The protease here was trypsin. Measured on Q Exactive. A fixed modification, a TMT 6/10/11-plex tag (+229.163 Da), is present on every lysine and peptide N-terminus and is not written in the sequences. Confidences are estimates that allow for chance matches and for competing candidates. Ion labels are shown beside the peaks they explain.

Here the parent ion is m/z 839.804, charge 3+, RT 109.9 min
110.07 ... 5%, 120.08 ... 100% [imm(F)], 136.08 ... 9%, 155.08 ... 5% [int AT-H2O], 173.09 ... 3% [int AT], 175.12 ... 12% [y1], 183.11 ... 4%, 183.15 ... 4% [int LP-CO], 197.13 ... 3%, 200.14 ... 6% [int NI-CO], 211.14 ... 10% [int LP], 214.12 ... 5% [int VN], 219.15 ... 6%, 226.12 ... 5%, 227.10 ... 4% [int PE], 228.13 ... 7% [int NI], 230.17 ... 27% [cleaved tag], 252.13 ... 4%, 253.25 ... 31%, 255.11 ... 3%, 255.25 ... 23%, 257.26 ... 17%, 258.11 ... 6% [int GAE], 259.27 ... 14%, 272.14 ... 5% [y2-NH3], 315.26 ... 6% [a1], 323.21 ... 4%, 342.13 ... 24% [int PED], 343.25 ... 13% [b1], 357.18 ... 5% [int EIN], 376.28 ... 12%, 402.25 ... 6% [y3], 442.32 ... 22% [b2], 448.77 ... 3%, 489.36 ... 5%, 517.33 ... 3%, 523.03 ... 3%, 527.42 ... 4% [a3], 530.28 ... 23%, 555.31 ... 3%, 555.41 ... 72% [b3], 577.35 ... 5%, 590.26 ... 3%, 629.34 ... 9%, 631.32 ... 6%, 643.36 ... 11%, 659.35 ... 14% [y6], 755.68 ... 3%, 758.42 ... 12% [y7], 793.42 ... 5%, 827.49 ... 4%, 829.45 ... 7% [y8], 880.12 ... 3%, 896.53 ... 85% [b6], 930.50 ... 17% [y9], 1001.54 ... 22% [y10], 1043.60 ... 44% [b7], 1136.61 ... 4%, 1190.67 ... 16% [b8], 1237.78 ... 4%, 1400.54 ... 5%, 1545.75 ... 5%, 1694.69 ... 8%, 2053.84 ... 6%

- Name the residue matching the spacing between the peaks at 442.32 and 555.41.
  Subtraction gives 113.09, which matches the residue mass of leucine or isoleucine (L/I) (113.08).

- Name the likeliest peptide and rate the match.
  LVLPEDFFVNIATAVGAEINR (confidence 0.99)

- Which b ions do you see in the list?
  b1, b2, b3, b6, b7 and b8.

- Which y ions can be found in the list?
  y1, y3, y6, y7, y8, y9 and y10.

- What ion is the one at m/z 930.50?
  m/z 930.50 corresponds to y9, i.e. the last 9 residues (TAVGAEINR), charge 1+.

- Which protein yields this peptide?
  Reticulon-like protein (KIW84_020510, A0A9D5B475, Pisum sativum), residues 127 to 147.